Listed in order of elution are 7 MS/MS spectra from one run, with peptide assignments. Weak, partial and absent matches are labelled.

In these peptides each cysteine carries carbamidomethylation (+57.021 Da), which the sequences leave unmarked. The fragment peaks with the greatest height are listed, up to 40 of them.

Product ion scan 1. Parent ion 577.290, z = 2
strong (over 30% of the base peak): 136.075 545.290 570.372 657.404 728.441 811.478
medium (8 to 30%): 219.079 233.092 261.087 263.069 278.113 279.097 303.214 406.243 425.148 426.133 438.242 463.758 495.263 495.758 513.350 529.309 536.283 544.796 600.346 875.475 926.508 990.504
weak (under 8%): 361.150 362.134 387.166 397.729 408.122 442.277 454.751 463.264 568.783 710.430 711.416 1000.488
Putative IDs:
* YN(deam)M(ox)ASGPIRK - very likely
Modified residues: deamidation on N2 and oxidation on M3 | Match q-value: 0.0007 | Source protein: DUF1573 domain-containing protein (Fjoh_2277, A5FHL9) | Protein positions: 104-113
Annotated peaks: immonium Y = 136.08, M(ox)A internal = 219.08, b2-18 = 261.09, N(deam)M(ox) internal = 263.07, b2 = 279.10, y2 = 303.21, b3-64 = 362.13, y8-64(2+) = 406.24, b3-18 = 408.12, b3 = 426.13, y8(2+) = 438.24, y9-64(2+) = 463.76, y9(2+) = 495.76, y4 = 513.35, p-64(2+) = 545.29, y5 = 570.37, y6 = 657.40, y7-18 = 710.43, y7-17 = 711.42, y7 = 728.44, y8-64 = 811.48, y8 = 875.48, y9-64 = 926.51, y9 = 990.50

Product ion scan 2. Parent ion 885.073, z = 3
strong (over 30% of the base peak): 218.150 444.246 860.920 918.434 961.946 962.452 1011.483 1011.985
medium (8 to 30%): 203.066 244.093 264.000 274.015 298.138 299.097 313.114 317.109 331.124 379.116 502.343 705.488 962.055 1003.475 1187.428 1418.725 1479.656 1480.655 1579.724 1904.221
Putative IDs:
* SDNESVVSN(deam)GNMYTIRPNTEPEAK - very likely
Modified residues: deamidation on N9 | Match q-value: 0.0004 | Source protein: YD repeat protein (Fjoh_2667, A5FDH9) | Protein positions: 547-570
Annotated peaks: b2 = 203.07, y2 = 218.15, NE internal = 244.09, PEA internal = 298.14, b3-18 = 299.10, NES-18 internal = 313.11, b3 = 317.11, NES internal = 331.12, y4 = 444.25, y15(2+) = 860.92, y16(2+) = 918.43, y17(2+) = 961.95, y17(2+)+i = 962.45, y18(2+) = 1011.48, y18(2+)+i = 1011.99, y12 = 1418.73

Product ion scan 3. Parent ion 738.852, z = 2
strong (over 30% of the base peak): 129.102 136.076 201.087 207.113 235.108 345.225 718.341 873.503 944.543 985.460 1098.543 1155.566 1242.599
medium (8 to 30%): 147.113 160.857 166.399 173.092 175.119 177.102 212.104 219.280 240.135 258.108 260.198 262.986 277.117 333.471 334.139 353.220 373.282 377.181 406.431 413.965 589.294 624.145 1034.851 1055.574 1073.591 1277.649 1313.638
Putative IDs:
* YASGIN(-nh3)GIEEDGIR - likely
Annotated peaks: immonium Y = 136.08, y1 = 175.12, a2 = 207.11, b2 = 235.11, y3 = 345.23, y5 = 589.29, y6 = 718.34, y9 = 985.46, y10 = 1098.54, y11 = 1155.57, y12 = 1242.60, y13 = 1313.64

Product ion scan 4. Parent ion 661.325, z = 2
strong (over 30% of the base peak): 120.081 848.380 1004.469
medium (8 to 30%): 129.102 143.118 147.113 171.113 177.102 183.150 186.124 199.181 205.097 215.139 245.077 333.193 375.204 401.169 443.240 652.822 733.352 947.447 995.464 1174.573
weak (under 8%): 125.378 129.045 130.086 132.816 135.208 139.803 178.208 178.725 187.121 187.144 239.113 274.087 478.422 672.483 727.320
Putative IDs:
* FGIGVDE(me)EQWK - toss-up
* FGIGVDEE(me)QWK - toss-up
Same sequence; the site is what is uncertain.
Source protein: Hypothetical lipoprotein (Fjoh_5006, A5F9W8) | Protein positions: 121-131
Annotated peaks under the best match: immonium F = 120.08, y1-18 = 129.10, y1-17 = 130.09, GI-28 internal = 143.12, y1 = 147.11, GI internal = 171.11, a2 = 177.10, b2 = 205.10, y2 = 333.19, b4 = 375.20, E(me)EQ internal = 401.17, y3-18 = 443.24, y5 = 733.35, y6 = 848.38, y7 = 947.45, y8 = 1004.47, y10 = 1174.57

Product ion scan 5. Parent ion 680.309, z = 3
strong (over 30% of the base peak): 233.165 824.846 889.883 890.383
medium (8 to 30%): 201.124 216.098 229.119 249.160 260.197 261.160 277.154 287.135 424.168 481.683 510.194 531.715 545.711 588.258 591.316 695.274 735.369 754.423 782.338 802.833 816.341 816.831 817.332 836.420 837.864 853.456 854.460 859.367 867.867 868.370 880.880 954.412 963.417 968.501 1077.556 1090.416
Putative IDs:
* LFSQAFDDGAITTENMLK with a calcium ion in place of two protons (+37.947 Da); the site is not settled - toss-up
Annotated peaks: SQ internal = 216.10, a2 = 233.17, y2 = 260.20, b2 = 261.16, SQA internal = 287.14, y6 = 735.37, y14(2+) = 782.34, y7 = 836.42, y16-18(2+) = 880.88, y16(2+) = 889.88, y16(2+)+i = 890.38, y17-18(2+) = 954.41, y17(2+) = 963.42, y10 = 1077.56, b10 = 1090.42

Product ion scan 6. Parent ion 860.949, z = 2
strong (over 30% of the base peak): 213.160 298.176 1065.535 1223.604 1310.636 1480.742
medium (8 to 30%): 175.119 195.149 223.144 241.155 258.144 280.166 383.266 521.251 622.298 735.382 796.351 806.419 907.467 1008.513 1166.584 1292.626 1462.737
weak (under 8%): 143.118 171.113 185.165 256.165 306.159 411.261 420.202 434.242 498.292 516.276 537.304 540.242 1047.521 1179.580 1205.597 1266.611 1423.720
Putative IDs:
* (ac)-VVGLSGTGTTALTTNMR - likely
Annotated peaks: GL-28 internal = 143.12, GL internal = 171.11, y1 = 175.12, a2 = 213.16, b2-18 = 223.14, b2 = 241.16, GLS internal = 258.14, b3-18 = 280.17, b3 = 298.18, y2 = 306.16, a4 = 383.27, b4 = 411.26, y3 = 420.20, b5 = 498.29, y4 = 521.25, b6-18 = 537.30, y5 = 622.30, y6 = 735.38, y7 = 806.42, y8 = 907.47, y9 = 1008.51, y10-18 = 1047.52, y10 = 1065.54, y11 = 1166.58, y12-18 = 1205.60, y12 = 1223.60, y13-18 = 1292.63, y13 = 1310.64, y14 = 1423.72, y15-18 = 1462.74, y15 = 1480.74

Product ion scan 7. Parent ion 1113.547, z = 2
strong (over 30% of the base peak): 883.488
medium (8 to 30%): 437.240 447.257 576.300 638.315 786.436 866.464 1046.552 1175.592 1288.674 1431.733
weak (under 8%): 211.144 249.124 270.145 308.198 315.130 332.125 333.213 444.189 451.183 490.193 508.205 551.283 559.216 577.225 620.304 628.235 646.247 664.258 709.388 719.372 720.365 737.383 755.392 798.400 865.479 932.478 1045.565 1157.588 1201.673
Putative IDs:
* DSFTGSSIE(me)LEYPPIENSVK - very likely
Modified residues: methylation on E9 | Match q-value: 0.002 | Source protein: Putative tail fiber protein gp53-like C-terminal domain-containing protein (Fjoh_2057, A5FI81) | Protein positions: 81-100
Annotated peaks: PI internal = 211.14, FT internal = 249.12, PPI internal = 308.20, b3-18 = 332.13, y3 = 333.21, PPIE internal = 437.24, y4 = 447.26, b4 = 451.18, b5-18 = 490.19, b5 = 508.21, PPIEN internal = 551.28, y5 = 576.30, b6-18 = 577.23, PPIENS internal = 638.32, b7-18 = 664.26, y7 = 786.44, y8-18 = 865.48, y8-17 = 866.46, y8 = 883.49, y9 = 1046.55, y10-18 = 1157.59, y10 = 1175.59, y11 = 1288.67, y12 = 1431.73

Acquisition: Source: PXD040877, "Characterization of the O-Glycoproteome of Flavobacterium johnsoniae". The sample was prepared from Flavobacterium johnsoniae UW101. Proteolytic enzyme: trypsin. Spectrometer: Orbitrap Fusion Lumos.